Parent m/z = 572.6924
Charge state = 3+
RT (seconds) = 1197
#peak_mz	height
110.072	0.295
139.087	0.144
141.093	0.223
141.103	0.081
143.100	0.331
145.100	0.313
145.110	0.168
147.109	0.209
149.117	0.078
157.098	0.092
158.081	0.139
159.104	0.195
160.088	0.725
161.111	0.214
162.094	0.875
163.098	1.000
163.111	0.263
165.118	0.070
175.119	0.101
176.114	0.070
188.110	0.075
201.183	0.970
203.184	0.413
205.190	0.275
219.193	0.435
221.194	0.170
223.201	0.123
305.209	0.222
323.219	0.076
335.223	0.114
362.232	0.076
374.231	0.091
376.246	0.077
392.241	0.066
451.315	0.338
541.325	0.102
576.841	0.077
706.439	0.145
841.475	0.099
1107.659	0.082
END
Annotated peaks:
ion	m/z
y1 +K(+304.21)	451.315
b1 +(+304.21)-S	392.241
b4^2 +K(+304.21)QE	541.325
b5^2 +A	576.841
y4-NH3^2	374.231
Candidate: (+304.21)-SK(+304.21)QEALK(+304.21)
Assignment confidence: fairly high
Calculated monoisotopic mass: 1715.0709 Da; Matched intensity: 7%; Backbone bonds with an ion: 4 of 6; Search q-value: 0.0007; Observed mass: 1715.055 Da; Residues the ladder does not order: K2-E4

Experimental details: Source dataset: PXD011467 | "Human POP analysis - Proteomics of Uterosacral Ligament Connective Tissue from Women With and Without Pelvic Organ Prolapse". Sample source (organism): Homo sapiens. Recorded for this sample: material: uterosacral ligament connective tissue. Protein cleavage by trypsin. The data come from Q Exactive.